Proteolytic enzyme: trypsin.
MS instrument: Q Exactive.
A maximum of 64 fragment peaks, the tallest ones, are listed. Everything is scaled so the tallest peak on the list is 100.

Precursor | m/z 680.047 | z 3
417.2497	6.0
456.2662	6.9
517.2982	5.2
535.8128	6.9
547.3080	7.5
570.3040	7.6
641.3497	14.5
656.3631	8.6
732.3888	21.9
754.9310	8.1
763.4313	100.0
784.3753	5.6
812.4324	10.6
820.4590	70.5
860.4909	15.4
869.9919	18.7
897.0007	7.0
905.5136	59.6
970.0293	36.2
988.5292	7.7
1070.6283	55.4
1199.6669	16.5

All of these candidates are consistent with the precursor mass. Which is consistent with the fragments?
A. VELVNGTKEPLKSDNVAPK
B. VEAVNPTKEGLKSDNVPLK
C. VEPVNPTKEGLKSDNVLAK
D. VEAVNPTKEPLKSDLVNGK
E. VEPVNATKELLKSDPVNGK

D

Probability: 99%
Marked peaks:
763.4313 → y14^2
820.4590 → y15^2
905.5136 → y17^2
1070.6283 → y10
970.0293 → y18^2
732.3888 → y7
869.9919 → y16^2
1199.6669 → y11
860.4909 → y8
754.9310 → y14-NH3^2
897.0007 → y17-NH3^2
535.8128 → y10^2
417.2497 → y4